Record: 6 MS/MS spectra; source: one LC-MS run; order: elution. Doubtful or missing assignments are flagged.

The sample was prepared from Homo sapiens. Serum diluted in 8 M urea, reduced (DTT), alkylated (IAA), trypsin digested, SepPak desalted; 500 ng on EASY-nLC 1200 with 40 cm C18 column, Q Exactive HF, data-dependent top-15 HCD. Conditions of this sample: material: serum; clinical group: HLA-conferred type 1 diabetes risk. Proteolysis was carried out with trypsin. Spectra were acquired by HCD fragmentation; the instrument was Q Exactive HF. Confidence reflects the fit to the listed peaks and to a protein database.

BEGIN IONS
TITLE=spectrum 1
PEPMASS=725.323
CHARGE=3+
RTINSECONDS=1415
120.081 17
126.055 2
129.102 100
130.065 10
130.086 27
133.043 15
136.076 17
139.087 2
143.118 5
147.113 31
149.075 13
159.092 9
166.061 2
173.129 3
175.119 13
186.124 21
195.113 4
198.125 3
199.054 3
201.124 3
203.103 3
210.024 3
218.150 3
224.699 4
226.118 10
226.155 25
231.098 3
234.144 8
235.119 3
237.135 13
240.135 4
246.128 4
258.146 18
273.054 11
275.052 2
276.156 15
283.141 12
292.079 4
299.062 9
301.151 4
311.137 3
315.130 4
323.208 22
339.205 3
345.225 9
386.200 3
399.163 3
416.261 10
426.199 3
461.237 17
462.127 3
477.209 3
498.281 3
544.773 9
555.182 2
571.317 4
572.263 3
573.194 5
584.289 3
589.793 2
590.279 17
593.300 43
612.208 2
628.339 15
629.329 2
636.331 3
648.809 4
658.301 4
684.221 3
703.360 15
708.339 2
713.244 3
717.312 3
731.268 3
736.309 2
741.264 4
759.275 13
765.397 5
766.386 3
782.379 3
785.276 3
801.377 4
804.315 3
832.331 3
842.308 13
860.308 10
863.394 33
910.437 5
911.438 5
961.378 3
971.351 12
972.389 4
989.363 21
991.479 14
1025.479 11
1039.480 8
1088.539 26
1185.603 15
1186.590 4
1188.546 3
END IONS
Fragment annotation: 147.113 is y1, 276.156 is y2, 461.237 is y4, 590.279 is y5, 703.360 is y6, 863.394 is y7, 991.479 is y8, 1088.539 is y9, 544.773 is y9 2+, 1185.603 is y10, 593.300 is y10 2+, 708.339 is y12 2+, 801.377 is y13 2+, 273.054 is b2, 573.194 is b5, 759.275 is b6, 860.308 is b7, 989.363 is b8, 736.309 is b12 2+, 129.102 is y1-H2O, 130.086 is y1-NH3, 258.146 is y2-H2O, 386.200 is y3-H2O, 572.263 is y5-H2O, 584.289 is y10-H2O 2+, 648.809 is y11-H2O 2+, 555.182 is b5-H2O, 741.264 is b6-H2O, 842.308 is b7-H2O, 971.351 is b8-H2O, 832.331 is a7, 186.124 is int GK, 195.113 is int PP, 203.103 is int TE-CO, 226.155 is int PK, 231.098 is int TE, 301.151 is int DGK, 315.130 is int EGQ, 323.208 is int PPK, 133.043 is imm C(cam), 159.092 is imm W
Suggested sequence: C(pyrocam)EDGKWTEPPKC(cam)IEGQEK
Estimated confidence: likely
Not ruled out: none found

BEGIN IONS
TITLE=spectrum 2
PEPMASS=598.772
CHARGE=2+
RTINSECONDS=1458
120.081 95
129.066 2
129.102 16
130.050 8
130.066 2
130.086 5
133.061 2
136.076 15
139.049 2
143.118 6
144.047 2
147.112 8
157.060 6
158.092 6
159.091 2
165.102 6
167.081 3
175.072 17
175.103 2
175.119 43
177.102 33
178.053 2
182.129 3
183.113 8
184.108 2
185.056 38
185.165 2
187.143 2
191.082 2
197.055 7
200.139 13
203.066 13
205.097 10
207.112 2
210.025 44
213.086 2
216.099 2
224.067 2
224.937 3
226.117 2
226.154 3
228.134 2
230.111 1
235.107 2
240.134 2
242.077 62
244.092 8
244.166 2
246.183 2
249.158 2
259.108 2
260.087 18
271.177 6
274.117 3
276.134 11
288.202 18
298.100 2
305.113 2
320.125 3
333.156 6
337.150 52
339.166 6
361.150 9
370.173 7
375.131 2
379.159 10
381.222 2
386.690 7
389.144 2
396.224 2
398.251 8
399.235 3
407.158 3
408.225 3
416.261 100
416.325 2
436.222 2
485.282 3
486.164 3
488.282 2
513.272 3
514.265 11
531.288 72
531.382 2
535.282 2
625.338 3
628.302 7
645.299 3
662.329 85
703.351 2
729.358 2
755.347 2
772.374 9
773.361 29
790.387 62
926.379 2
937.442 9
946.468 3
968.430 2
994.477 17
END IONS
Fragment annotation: 175.119 is y1, 288.202 is y2, 416.261 is y3, 531.288 is y4, 662.329 is y5, 790.387 is y6, 994.477 is y8, 203.066 is b2, 260.087 is b3, 407.158 is b4, 158.092 is y1-NH3, 271.177 is y2-NH3, 398.251 is y3-H2O, 399.235 is y3-NH3, 514.265 is y4-NH3, 645.299 is y5-NH3, 773.361 is y6-NH3, 185.056 is b2-H2O, 242.077 is b3-H2O, 389.144 is b4-H2O, 175.072 is a2, 379.159 is a4, 177.102 is int GF-CO, 205.097 is int GF, 216.099 is int N(deam)Q-CO, 244.092 is int N(deam)Q, 276.134 is int FQ, 333.156 is int GFQ, 375.131 is int QMN(deam), 120.081 is imm F
Suggested sequence: DSGFQMN(deam)QLR
Estimated confidence: near certain
Not ruled out: none found

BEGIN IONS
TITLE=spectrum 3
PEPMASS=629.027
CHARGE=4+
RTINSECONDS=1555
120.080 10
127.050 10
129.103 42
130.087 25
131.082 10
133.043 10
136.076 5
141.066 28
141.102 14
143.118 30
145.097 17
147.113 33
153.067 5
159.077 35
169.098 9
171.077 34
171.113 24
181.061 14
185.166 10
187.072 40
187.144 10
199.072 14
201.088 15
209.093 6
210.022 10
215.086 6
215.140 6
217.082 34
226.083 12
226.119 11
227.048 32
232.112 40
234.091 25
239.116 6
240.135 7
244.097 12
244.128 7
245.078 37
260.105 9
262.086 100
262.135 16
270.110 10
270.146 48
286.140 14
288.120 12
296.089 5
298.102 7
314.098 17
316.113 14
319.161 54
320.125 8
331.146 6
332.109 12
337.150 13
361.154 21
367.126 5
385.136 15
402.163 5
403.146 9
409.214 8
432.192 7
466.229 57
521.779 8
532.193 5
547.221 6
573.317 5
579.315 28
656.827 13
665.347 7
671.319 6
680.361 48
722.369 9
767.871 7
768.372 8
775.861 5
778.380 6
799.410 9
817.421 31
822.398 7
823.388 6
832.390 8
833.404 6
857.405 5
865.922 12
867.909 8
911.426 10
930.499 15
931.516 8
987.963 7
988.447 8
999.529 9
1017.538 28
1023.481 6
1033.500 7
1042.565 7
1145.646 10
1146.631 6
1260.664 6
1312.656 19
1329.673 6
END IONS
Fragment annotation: nothing assigned
Suggested sequence: unidentified

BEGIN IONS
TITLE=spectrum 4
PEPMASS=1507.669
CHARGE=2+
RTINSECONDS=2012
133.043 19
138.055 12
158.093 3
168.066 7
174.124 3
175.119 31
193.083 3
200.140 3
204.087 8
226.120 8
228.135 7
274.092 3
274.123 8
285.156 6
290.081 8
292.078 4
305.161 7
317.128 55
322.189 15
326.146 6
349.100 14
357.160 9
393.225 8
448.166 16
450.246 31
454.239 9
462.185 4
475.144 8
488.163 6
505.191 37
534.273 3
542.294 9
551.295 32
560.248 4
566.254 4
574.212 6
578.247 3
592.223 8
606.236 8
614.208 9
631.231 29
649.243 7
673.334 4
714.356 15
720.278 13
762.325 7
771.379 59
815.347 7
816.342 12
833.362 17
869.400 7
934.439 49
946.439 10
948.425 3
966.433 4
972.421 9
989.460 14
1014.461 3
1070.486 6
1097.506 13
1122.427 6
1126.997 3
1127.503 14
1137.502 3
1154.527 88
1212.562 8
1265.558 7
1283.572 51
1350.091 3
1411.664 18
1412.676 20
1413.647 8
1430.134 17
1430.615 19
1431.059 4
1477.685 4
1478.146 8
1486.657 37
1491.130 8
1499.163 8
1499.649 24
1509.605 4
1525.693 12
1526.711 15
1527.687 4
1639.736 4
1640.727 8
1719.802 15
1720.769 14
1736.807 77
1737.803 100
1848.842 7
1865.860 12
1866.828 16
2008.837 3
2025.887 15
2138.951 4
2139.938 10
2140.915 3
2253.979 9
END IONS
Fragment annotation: 175.119 is y1, 322.189 is y2, 393.225 is y3, 450.246 is y4, 551.295 is y5, 714.356 is y6, 771.379 is y7, 934.439 is y8, 1097.506 is y9, 1154.527 is y10, 1283.572 is y11, 1411.664 is y12, 1525.693 is y13, 1639.736 is y14, 1736.807 is y15, 1865.860 is y16, 2025.887 is y17, 2138.951 is y18, 1126.997 is y19 2+, 317.128 is b2, 448.166 is b3, 505.191 is b4, 592.223 is b5, 649.243 is b6, 762.325 is b7, 989.460 is b9, 158.093 is y1-NH3, 305.161 is y2-NH3, 534.273 is y5-NH3, 1137.502 is y10-NH3, 1265.558 is y11-H2O, 1848.842 is y16-NH3, 2008.837 is y17-NH3, 574.212 is b5-H2O, 631.231 is b6-H2O, 972.421 is b9-NH3, 1499.163 is precursor-NH3 2+, 200.140 is int LN-CO, 228.135 is int LN, 274.123 is int LC(cam), 285.156 is int GLN, 290.081 is int C(cam)E, 292.078 is int C(cam)M, 326.146 is int PNN, 349.100 is int C(cam)MG, 454.239 is int PNNK, 133.043 is imm C(cam), 1412.676 is y12 M+1, 1737.803 is y15 M+1
Suggested sequence: (carb)-LC(cam)MGSGLNLC(cam)EPNNKEGYYGYTGAFR
Estimated confidence: very likely
Not ruled out: none found

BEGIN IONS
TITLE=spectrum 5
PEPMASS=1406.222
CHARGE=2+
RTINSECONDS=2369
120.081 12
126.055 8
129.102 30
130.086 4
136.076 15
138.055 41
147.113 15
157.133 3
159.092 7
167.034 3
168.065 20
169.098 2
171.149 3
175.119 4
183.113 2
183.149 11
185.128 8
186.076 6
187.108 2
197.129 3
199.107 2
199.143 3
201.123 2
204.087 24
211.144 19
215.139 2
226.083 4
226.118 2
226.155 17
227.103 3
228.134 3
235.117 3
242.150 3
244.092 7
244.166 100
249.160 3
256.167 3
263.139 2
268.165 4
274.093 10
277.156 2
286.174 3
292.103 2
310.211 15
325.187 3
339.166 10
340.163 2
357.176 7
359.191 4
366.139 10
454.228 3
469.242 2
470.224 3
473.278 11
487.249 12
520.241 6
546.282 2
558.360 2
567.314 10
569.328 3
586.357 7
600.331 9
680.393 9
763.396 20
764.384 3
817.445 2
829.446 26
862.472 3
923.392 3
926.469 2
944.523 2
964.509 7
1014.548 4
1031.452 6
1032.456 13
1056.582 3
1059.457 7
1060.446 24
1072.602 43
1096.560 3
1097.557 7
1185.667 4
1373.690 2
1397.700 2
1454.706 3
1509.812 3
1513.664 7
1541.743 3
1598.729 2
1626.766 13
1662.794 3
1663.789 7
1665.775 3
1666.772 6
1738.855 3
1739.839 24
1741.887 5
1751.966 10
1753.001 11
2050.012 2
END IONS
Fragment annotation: 147.113 is y1, 244.166 is y2, 359.191 is y3, 487.249 is y4, 600.331 is y5, 763.396 is y6, 862.472 is y7, 1072.602 is y9, 1185.667 is y10, 1751.966 is y15, 199.143 is b2, 286.174 is b3, 923.392 is b8, 1060.446 is b9, 1513.664 is b13, 1626.766 is b14, 1739.839 is b15, 129.102 is y1-H2O, 130.086 is y1-NH3, 226.155 is y2-H2O, 469.242 is y4-H2O, 470.224 is y4-NH3, 268.165 is b3-H2O, 1097.557 is b19-H2O 2+, 171.149 is a2, 1397.700 is precursor-NH3 2+, 169.098 is int VS-H2O, 183.149 is int PL-CO, 187.108 is int VS, 211.144 is int PL, 226.083 is int NE-H2O, 228.134 is int LN, 235.117 is int HP, 242.150 is int IQ, 244.092 is int NE, 249.160 is int YI-CO, 263.139 is int VY, 277.156 is int YI, 310.211 is int PLV, 325.187 is int PLN, 339.166 is int LNE-H2O, 357.176 is int LNE, 454.228 is int PLNE, 473.278 is int PLVY, 520.241 is int YIQD, 567.314 is int PLNEL, 586.357 is int PLVYI, 680.393 is int PLNELI, 120.081 is imm F, 136.076 is imm Y
Suggested sequence: VVSMDEN(deam)FHPLNELIPLVYIQDPK
Estimated confidence: likely
Not ruled out: VVSMDENFHPLN(deam)ELIPLVYIQDPK (long shot)

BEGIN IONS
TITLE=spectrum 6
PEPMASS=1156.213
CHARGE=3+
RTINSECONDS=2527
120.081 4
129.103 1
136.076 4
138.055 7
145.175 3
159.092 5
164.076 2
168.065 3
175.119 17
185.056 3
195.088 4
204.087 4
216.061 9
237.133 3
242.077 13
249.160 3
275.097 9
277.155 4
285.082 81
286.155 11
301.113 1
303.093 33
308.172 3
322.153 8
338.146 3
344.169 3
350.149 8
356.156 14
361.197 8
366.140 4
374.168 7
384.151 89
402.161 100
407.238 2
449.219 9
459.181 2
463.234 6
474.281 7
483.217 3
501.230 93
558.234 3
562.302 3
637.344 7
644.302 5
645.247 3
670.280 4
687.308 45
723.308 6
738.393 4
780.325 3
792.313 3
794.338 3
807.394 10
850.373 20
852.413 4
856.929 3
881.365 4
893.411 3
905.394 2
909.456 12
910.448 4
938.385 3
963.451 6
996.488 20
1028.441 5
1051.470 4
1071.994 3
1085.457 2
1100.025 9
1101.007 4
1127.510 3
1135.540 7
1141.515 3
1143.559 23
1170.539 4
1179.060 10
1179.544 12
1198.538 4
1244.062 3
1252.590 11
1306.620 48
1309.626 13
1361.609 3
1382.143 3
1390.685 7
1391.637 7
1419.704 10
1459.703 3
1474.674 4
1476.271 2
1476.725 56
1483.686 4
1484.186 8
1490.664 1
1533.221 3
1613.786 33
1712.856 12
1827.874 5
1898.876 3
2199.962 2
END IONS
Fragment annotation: 175.119 is y1, 361.197 is y2, 474.281 is y3, 637.344 is y4, 738.393 is y5, 909.456 is y7, 996.488 is y8, 1143.559 is y9, 1306.620 is y10, 1419.704 is y11, 1476.725 is y12, 1613.786 is y13, 807.394 is y13 2+, 1712.856 is y14, 856.929 is y14 2+, 1827.874 is y15, 1100.025 is y19 2+, 1135.540 is y20 2+, 1179.060 is y21 2+, 1252.590 is y22 2+, 1483.686 is y25 2+, 1533.221 is y26 2+, 216.061 is b2, 303.093 is b3, 402.161 is b4, 501.230 is b5, 687.308 is b6, 850.373 is b7, 963.451 is b8, 344.169 is y2-NH3, 1459.703 is y12-NH3, 1170.539 is y21-NH3 2+, 1244.062 is y22-NH3 2+, 1382.143 is y24-NH3 2+, 285.082 is b3-H2O, 384.151 is b4-H2O, 483.217 is b5-H2O, 1179.544 is b10-H2O, 1071.994 is b20-H2O 2+, 275.097 is a3, 374.168 is a4, 195.088 is int HG, 237.133 is int VH, 249.160 is int YL-CO, 277.155 is int YL, 286.155 is int VW, 301.113 is int GNE, 308.172 is int HGI, 322.153 is int WY-CO, 350.149 is int WY, 407.238 is int VHGI, 449.219 is int VWY, 463.234 is int WYL, 562.302 is int VWYL, 120.081 is imm F, 136.076 is imm Y, 159.092 is imm W, 1484.186 is y25 2+ M+1
Suggested sequence: (carb)-GDSVVWYLFSAGNEADVHGIYFSGNTYLWR
Estimated confidence: very likely
Not ruled out: none found